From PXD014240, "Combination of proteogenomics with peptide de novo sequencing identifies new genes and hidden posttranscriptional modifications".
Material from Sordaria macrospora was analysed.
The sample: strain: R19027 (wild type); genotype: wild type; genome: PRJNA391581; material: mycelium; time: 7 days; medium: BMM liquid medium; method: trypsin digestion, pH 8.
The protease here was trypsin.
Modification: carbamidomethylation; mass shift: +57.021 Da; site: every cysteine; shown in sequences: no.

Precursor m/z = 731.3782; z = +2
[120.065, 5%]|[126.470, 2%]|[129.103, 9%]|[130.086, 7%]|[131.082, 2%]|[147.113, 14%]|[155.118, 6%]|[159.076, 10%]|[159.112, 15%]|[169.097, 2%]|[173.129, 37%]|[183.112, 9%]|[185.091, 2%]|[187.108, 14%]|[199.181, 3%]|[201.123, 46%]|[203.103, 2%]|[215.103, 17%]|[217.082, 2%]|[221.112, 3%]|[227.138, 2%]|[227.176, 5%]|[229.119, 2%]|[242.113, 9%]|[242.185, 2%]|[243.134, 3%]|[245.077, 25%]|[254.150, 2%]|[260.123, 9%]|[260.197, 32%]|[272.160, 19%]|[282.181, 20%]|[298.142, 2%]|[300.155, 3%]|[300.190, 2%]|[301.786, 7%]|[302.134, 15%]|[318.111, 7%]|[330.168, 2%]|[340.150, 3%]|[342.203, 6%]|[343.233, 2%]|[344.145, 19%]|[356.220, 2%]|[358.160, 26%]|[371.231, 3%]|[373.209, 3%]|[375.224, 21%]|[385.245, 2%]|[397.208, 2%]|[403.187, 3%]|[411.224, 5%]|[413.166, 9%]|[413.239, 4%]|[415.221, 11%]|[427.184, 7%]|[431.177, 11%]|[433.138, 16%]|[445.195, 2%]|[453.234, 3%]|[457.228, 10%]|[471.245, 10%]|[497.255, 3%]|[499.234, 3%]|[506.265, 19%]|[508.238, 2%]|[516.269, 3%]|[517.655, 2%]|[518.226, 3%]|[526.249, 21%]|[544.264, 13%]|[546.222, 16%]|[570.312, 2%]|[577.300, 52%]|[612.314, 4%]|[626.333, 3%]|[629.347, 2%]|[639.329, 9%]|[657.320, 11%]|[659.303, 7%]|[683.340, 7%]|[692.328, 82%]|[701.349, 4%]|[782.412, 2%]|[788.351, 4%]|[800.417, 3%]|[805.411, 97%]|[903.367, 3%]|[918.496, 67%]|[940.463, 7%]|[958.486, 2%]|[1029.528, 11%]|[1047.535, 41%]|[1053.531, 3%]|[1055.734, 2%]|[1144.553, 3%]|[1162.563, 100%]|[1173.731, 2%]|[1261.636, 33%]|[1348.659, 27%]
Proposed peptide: LSVDELIDAMDLK
P(correct): 99%
Mods: none
Monoisotopic mass: 1460.7432 Da
Precursor mass error: -1.0 ppm
Backbone bonds with an ion: 12 of 12
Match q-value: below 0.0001
From protein: ADP-ribosylation factor family protein (SMACR_04918, A0A8S8ZPC8)
Residues: 138-150
Order not fixed by the main ion series: none
Annotated peaks: 129.103 y1-H2O, 130.086 y1-NH3, 147.113 y1, 159.112 internal-SV-CO, 169.097 internal-SV-H2O, 173.129 a2, 183.112 b2-H2O, 187.108 internal-SV, 199.181 internal-LI-CO, 201.123 b2, 215.103 internal-VD, 217.082 internal-DE-CO, 227.176 internal-LI, 229.119 internal-ID, 242.185 y2-H2O, 243.134 internal-EL, 245.077 internal-DE, 260.197 y2, 282.181 b3-H2O, 300.155 internal-IDA, 300.190 b3, 302.134 internal-SVD, 318.111 internal-DAM, 340.150 internal-DEL-H2O, 342.203 internal-LID, 344.145 internal-VDE, 356.220 internal-ELI, 358.160 internal-DEL, 375.224 y3, 397.208 b4-H2O, 413.239 internal-LIDA, 415.221 b4, 431.177 internal-SVDE, 433.138 internal-DAMD, 457.228 internal-VDEL, 471.245 internal-DELI, 506.265 y4, 516.269 a5, 526.249 b5-H2O, 544.264 b5, 577.300 y5, 639.329 b6-H2O, 692.328 y6, 805.411 y7, 918.496 y8, 1029.528 y9-H2O, 1047.535 y9, 1144.553 y10-H2O, 1162.563 y10, 1261.636 y11, 1348.659 y12